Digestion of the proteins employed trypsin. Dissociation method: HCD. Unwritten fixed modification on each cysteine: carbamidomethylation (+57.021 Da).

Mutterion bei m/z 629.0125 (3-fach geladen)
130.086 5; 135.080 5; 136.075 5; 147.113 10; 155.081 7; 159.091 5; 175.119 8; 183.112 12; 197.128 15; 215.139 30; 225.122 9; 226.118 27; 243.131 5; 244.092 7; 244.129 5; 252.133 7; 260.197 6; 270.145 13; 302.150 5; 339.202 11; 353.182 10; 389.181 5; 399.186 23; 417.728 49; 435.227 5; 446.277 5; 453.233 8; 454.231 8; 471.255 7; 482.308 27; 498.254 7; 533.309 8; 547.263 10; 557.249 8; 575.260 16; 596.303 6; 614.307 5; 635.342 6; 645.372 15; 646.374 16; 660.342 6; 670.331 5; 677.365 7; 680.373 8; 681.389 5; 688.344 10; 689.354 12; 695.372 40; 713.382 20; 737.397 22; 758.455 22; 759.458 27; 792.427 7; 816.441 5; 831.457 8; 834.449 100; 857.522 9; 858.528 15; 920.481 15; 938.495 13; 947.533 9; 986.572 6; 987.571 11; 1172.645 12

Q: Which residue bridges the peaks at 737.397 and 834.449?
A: The spacing comes out at 97.052. That corresponds to proline (P), residue mass 97.053.

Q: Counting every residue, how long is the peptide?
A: It has 16 residues.

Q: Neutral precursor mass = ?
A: The calculation (m/z − 1.00728) × 3 returns 1884.016 Da.

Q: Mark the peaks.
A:
y1-NH3: 130.086
y1: 147.113
internal PG: 155.081
immonium W: 159.091
internal VP: 197.128
a2: 215.139
b2-H2O: 225.122
internal PQ: 226.118
b2: 243.131
internal QD: 244.092
internal DK: 244.129
y2: 260.197
internal PGF: 302.150
internal PQL: 339.202
b3-H2O: 353.182
internal PGFS: 389.181
y7^2: 417.728
y3: 446.277
internal QDKV: 471.255
y4: 533.309
internal PGFSW: 575.260
b5-H2O: 596.303
y5: 680.373
internal PGFSWI: 688.344
b6-H2O: 695.372
b6: 713.382
y6: 737.397
b7-H2O: 792.427
y7-H2O: 816.441
y7: 834.449
b8-H2O: 920.481
b8: 938.495
y8: 947.533
y10: 1172.645

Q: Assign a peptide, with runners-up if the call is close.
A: ELQDKVPQLPGFSWIK (99%)